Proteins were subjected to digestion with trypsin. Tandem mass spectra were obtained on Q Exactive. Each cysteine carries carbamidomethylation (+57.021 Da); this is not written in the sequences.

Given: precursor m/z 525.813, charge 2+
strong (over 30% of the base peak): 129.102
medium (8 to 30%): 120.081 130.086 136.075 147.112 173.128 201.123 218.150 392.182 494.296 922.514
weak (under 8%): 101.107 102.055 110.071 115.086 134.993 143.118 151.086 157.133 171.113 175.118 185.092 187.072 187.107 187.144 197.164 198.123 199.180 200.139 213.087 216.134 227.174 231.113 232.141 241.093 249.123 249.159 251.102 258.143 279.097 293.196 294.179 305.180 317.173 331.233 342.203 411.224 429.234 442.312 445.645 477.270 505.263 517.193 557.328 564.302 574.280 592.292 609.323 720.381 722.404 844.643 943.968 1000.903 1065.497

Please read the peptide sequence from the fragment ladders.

From precursor m/z 525.813 and charge 2+, the neutral mass comes to 1049.611 Da.

y ions: C-terminus first, starting mass water plus a proton (19.018):
y1 147.112: +128.094 = K
y2 218.150: +71.038 = A
y3 331.233: +113.083 = L/I
y4 494.296: +163.063 = Y
y5 609.323: +115.027 = D
y6 722.404: +113.081 = L/I
y8 922.514: +200.110 = perhaps L/I + S, or T + V (order unknown)
From the final y ion to the full peptide (MH+): 128.10 = K

Stepping through the b ions from the N-terminus, beginning from a proton (1.007):
b2 216.134: +215.127 = perhaps K + S (order unknown)
b ion 557.328: +341.194 = a gap, not read here

Between the cleavages of b 216.134 and y 922.514, by the precursor mass: 87.02 = S
Between the cleavages of b 216.134 and y 722.404, by the precursor mass: 113.09 = L/I

The spectrum matches KSLLDYIAK, whose calculated mass is 1049.612 Da. Note that the steps do not separate L from I.

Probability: 99%
Peak labels: a1 = 101.107 | y1-H2O = 129.102 | y1-NH3 = 130.086 | immonium Y = 136.075 | y1 = 147.112 | b2-H2O = 198.123 | y2-H2O = 200.139 | y2-NH3 = 201.123 | b2 = 216.134 | y2 = 218.150 | y3 = 331.233 | LLD internal = 342.203 | LDY internal = 392.182 | SLLD internal = 429.234 | y4-NH3 = 477.270 | y4 = 494.296 | LLDY internal = 505.263 | b5 = 557.328 | y5-NH3 = 592.292 | y5 = 609.323 | y6 = 722.404 | y8 = 922.514